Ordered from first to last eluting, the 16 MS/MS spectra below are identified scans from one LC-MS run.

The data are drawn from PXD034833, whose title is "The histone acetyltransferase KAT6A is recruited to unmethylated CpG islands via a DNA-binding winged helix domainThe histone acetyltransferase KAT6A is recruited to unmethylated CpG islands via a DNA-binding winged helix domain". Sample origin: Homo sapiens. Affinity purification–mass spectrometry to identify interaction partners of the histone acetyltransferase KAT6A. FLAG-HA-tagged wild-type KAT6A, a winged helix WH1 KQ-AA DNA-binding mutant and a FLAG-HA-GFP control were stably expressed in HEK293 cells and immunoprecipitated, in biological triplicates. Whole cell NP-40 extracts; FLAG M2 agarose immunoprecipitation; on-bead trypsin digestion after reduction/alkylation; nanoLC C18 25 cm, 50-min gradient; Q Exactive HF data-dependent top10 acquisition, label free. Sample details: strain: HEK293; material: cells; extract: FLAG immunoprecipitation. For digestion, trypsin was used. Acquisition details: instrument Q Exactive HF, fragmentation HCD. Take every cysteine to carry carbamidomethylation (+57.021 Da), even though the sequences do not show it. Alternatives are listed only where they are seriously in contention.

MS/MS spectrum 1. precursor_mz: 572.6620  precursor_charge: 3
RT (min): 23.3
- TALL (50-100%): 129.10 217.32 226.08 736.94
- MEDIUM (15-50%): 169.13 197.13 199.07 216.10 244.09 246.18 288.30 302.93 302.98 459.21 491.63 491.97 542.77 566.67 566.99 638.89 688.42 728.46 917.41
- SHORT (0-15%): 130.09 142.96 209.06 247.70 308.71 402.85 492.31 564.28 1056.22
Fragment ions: 129.10 y1-H2O | 736.94 y12²⁺ | 226.08 b2-H2O | 638.89 y10²⁺ | 491.97 y12³⁺ iso1 | 491.63 y12³⁺ | 169.13 internal-PV-CO | 728.46 y6 | 246.18 y2 | 688.42 y11²⁺ | 244.09 b2 | 197.13 internal-PV | 216.10 a2 | 130.09 y1-NH3
Top hit: ENPVYEKKPKKEVK
Assignment confidence: fairly confident

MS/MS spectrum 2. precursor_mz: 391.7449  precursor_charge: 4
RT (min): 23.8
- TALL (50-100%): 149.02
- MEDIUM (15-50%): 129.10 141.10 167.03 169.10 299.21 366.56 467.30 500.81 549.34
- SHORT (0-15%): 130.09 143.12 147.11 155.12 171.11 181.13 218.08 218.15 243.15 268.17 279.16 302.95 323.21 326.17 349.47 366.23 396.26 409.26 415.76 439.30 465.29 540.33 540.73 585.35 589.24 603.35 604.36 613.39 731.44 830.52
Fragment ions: 129.10 y1-H2O | 549.34 y10²⁺ | 500.81 y9²⁺ | 169.10 internal-AP | 366.56 y10³⁺ | 299.21 b3 | 467.30 b5 | 141.10 b3-H2O²⁺ | 465.29 y8²⁺ | 143.12 internal-VA-CO | 396.26 b4 | 603.35 y5 | 731.44 y6 | 268.17 internal-VAP | 171.11 internal-VA | 147.11 y1 | 415.76 y7²⁺ | 218.15 y2 | 830.52 y7 | 130.09 y1-NH3 | 366.23 y6²⁺ | 540.33 y10-H2O²⁺ | 439.30 a5
Top hit: KVAPAPAVVKKQEAK
Assignment confidence: confident

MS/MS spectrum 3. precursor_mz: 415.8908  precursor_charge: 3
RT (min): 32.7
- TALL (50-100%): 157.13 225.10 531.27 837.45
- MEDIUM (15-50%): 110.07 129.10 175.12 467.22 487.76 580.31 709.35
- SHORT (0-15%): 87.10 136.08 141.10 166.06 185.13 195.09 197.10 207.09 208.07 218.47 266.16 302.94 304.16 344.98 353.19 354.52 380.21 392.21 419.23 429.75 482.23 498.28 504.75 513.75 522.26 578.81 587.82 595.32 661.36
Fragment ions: 157.13 a2 | 531.27 y8²⁺ | 225.10 internal-SH | 837.45 y6 | 709.35 y5 | 487.76 y7²⁺ | 110.07 imm(H) | 467.22 y3 | 175.12 y1 | 580.31 y4 | 587.82 y9²⁺ | 185.13 b2 | 197.10 internal-SH-CO | 419.23 y6²⁺ | 304.16 y2 | 266.16 internal-HK | 482.23 internal-SHKE | 392.21 y9³⁺ | 353.19 internal-SHK | 136.08 imm(Y) | 354.52 y8³⁺ | 522.26 y8-H2O²⁺ | 578.81 y9-H2O²⁺ | 207.09 internal-SH-H2O
Top hit: ALSHKELYER
Assignment confidence: confident

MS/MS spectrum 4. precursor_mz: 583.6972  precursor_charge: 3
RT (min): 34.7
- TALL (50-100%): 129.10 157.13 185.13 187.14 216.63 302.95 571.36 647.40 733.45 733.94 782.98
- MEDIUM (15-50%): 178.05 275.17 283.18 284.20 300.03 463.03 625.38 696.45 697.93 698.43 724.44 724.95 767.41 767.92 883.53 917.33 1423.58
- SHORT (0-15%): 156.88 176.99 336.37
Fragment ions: 157.13 a2 | 647.40 y14²⁺ | 185.13 b2 | 782.98 y17²⁺ | 129.10 y1-H2O | 571.36 y6 | 733.94 y16²⁺ iso1 | 733.45 y16²⁺ | 724.44 y16-H2O²⁺ | 284.20 b3 | 883.53 y10 | 275.17 y3 | 697.93 y15²⁺ | 283.18 internal-PGK
Top hit: ALVATPGKKGAAIPAKGAK
Assignment confidence: fairly confident

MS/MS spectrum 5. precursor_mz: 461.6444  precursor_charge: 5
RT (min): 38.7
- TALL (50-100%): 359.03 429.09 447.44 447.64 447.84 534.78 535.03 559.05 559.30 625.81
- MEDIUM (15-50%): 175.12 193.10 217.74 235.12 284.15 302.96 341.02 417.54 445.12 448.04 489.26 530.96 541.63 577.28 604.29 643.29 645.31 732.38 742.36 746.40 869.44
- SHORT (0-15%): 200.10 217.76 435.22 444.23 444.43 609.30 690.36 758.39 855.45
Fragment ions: 625.81 y9²⁺ | 447.64 y18⁵⁺ iso1 | 447.44 y18⁵⁺ | 447.84 y18⁵⁺ iso2 | 489.26 y3 | 604.29 y4 | 732.38 y5 | 448.04 y18⁵⁺ iso3 | 746.40 y11²⁺ | 869.44 y6 | 175.12 y1 | 577.28 y8²⁺ | 643.29 internal-PSRNGM | 417.54 y9³⁺ | 530.96 y12³⁺ | 435.22 y6²⁺
Top hit: APSRNGMVLKPHFHKDWQR
Assignment confidence: confident

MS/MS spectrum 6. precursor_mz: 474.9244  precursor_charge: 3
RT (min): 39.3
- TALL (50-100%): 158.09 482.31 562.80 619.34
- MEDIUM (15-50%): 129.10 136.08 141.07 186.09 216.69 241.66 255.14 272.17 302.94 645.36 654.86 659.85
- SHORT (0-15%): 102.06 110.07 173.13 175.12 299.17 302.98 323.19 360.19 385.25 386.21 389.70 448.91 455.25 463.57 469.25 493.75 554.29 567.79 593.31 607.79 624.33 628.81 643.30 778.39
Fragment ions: 619.34 y10²⁺ | 482.31 y4 | 158.09 a2 | 562.80 y9²⁺ | 654.86 y11²⁺ | 645.36 y5 | 136.08 imm(Y) | 272.17 y2 | 186.09 b2 | 255.14 y2-NH3 | 241.66 y4²⁺ | 110.07 imm(H) | 102.06 imm(E) | 175.12 y1 | 567.79 b10-NH3²⁺ | 469.25 prec-NH3³⁺ | 389.70 b7²⁺ | 554.29 y9-NH3²⁺ | 385.25 y3 | 299.17 b3 | 778.39 b7 | 323.19 y5²⁺
Top hit: NALGRHEYPLPR
Assignment confidence: confident

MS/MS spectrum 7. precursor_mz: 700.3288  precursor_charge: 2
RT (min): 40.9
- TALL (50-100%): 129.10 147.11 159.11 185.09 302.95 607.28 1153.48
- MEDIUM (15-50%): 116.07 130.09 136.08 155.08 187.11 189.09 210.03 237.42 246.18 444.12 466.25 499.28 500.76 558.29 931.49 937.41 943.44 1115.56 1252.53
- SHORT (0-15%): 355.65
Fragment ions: 607.28 y5 | 129.10 y1-H2O | 147.11 y1 | 246.18 y2 | 136.08 imm(Y) | 130.09 y1-NH3
Top hit: KEYDEKNSCVK
Assignment confidence: fairly confident

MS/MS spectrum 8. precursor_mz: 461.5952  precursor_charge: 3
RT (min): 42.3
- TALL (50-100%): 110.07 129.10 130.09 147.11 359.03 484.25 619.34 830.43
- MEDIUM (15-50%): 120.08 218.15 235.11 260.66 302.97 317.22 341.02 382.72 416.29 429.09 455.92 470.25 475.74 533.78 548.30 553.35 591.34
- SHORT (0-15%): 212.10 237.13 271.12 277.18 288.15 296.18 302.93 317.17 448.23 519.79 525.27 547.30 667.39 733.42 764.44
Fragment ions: 110.07 imm(H) | 129.10 y1-H2O | 619.34 b5 | 484.25 b8²⁺ | 830.43 b7 | 147.11 y1 | 130.09 y1-NH3 | 548.30 b4 | 533.78 b9²⁺ | 120.08 imm(F) | 218.15 y2 | 475.74 b8-NH3²⁺ | 455.92 prec-NH3³⁺ | 317.22 y3 | 382.72 y7²⁺ | 591.34 a5 | 416.29 y4 | 553.35 y5 | 277.18 y5²⁺ | 764.44 y7 | 237.13 internal-HV | 212.10 internal-PN | 448.23 internal-PNHV | 525.27 b9-NH3²⁺ | 288.15 b2 | 271.12 b2-NH3 | 667.39 y6
Top hit: MRIFAPNHVVAK
Assignment confidence: confident

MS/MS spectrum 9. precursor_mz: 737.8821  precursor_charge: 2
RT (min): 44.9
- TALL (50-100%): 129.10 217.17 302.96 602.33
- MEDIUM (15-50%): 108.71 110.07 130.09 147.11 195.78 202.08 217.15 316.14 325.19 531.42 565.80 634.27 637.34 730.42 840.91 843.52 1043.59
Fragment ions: 129.10 y1-H2O | 602.33 y6 | 202.08 b2 | 730.42 y7 | 147.11 y1 | 637.34 y12²⁺ | 843.52 y8 | 130.09 y1-NH3 | 325.19 internal-GGPL | 1043.59 y10
Top hit: SNTEEALKGGPLMK
Assignment confidence: fairly confident

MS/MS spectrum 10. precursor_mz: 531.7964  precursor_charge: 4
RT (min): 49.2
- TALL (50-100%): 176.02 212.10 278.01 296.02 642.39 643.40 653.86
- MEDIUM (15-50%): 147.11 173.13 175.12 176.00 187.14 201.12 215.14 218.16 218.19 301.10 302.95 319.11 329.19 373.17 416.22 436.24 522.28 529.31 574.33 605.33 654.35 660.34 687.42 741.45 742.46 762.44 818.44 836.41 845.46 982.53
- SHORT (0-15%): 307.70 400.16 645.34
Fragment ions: 653.86 y12²⁺ | 574.33 b5 | 982.53 y9 | 687.42 b6 | 605.33 y11²⁺ | 436.24 y12³⁺ | 762.44 y7 | 147.11 y1 | 645.34 y12-NH3²⁺
Top hit: FKGQILMPNIGYGSNKKTK
Assignment confidence: fairly confident

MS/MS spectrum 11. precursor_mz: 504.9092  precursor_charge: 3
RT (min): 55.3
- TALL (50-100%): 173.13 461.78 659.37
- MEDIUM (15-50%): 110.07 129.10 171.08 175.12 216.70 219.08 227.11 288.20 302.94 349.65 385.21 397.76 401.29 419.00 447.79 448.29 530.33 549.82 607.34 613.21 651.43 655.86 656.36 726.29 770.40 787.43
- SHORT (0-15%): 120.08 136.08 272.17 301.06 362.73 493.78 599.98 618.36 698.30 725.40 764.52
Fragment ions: 659.37 y5 | 110.07 imm(H) | 175.12 y1 | 613.21 b6 | 530.33 y4 | 726.29 b7 | 219.08 a2 | 770.40 y6-NH3 | 401.29 y3 | 288.20 y2 | 385.21 y6-H2O²⁺ | 787.43 y6 | 698.30 a7
Top hit: DMGHDGIQEEILR
Assignment confidence: confident

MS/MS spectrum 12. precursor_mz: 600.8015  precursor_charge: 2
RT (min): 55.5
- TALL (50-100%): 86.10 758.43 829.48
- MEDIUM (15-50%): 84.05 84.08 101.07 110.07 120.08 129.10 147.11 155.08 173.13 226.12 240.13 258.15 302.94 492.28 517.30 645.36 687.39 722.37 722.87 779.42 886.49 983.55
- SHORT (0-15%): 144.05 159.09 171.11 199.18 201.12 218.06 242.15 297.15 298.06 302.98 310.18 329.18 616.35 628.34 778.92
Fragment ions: 86.10 imm(L/I) | 829.48 y8 | 758.43 y7 | 983.55 y10 | 492.28 y10²⁺ | 886.49 y9 | 687.39 y6 | 226.12 internal-PGA | 297.15 internal-PGAA | 218.06 b2 | 616.35 y5 | 159.09 imm(W)
Top hit: GCPGAAAAALWR
Assignment confidence: confident

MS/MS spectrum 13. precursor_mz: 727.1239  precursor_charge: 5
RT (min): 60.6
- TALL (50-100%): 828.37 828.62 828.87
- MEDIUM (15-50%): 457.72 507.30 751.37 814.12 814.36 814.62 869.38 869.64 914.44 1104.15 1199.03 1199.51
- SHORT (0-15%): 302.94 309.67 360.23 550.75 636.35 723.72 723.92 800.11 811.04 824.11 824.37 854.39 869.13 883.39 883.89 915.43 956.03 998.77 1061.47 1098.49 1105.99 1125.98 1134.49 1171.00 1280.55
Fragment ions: 828.87 b15-H2O²⁺ iso1 | 828.37 b15-H2O²⁺ | 751.37 y6 | 457.72 y7²⁺ | 1104.15 y28³⁺ | 507.30 y4 | 914.44 y7 | 636.35 y5 | 1061.47 y17²⁺ | 550.75 y9²⁺ | 309.67 y5-H2O²⁺ | 723.72 prec-NH3⁵⁺ | 360.23 y3 | 1125.98 y18²⁺
Top hit: TGYGGGFNERENVEYIEREESDGEYDEFGRK
Assignment confidence: fairly confident

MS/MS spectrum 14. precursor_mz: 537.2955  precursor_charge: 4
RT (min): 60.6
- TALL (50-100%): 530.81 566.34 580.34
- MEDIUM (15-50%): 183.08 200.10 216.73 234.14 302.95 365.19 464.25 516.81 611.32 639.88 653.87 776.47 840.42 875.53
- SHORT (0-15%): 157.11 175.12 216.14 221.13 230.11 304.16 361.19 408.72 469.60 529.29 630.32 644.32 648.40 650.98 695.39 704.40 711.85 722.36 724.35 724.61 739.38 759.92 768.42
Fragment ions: 580.34 b12²⁺ | 530.81 b11²⁺ | 653.87 b13²⁺ | 611.32 y5 | 365.19 y3 | 234.14 y2 | 840.42 y7 | 464.25 y4 | 768.42 b15²⁺ | 722.36 y6-NH3 | 739.38 y6 | 695.39 b14-H2O²⁺ | 175.12 b3-H2O²⁺ | 216.14 y2-H2O | 704.40 b14²⁺ | 230.11 internal-TQ | 361.19 y6-H2O²⁺
Top hit: RPIAARPSPGGVFTQFVMSK
Assignment confidence: fairly confident

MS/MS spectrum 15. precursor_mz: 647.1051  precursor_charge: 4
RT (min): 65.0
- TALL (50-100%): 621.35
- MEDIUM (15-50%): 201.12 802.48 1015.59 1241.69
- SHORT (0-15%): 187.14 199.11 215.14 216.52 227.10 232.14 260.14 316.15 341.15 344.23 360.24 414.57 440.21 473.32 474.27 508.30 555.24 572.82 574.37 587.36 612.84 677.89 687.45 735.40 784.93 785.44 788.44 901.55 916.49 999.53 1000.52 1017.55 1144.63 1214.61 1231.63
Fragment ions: 621.35 y11²⁺ | 1241.69 y11 | 802.48 y7 | 1015.59 y9 | 201.12 internal-LS | 574.37 y5 | 414.57 y11³⁺ | 735.40 y13²⁺ | 227.10 internal-PE | 341.15 internal-PEN | 677.89 y12²⁺ | 687.45 y6 | 316.15 internal-TVD | 1231.63 b11 | 1144.63 y10 | 232.14 y2 | 555.24 internal-PENVD | 901.55 y8 | 260.14 b2 | 587.36 b5 | 199.11 internal-PE-CO | 612.84 y11-NH3²⁺ | 572.82 y10²⁺ | 785.44 y14²⁺ iso1 | 508.30 y9²⁺ | 360.24 y3 | 784.93 y14²⁺ | 440.21 internal-PENV | 187.14 internal-TI-CO | 999.53 b9-H2O | 473.32 y4 | 1000.52 b9-NH3 | 916.49 b8 | 1214.61 b11-NH3 | 215.14 internal-TI | 788.44 b7 | 344.23 y6²⁺
Top hit: MKTILSNQTVDIPENVDITLKGR
Assignment confidence: confident

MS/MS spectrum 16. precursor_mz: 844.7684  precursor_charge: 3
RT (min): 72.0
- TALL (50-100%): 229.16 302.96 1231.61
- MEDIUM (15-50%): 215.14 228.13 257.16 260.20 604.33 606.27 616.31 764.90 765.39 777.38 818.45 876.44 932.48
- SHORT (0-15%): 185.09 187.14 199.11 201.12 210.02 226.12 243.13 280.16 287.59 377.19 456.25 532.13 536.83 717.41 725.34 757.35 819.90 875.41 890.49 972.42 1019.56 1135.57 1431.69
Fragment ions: 1231.61 y11 | 616.31 y11²⁺ | 777.38 b7 | 604.33 y5 | 818.45 y7 | 260.20 y2 | 876.44 b8 | 764.90 y14²⁺ | 243.13 y4-H2O²⁺ | 819.90 y15-H2O²⁺ | 717.41 y6
Top hit: SSLDFQVVQPSLPDSNTITQDLK
Assignment confidence: fairly confident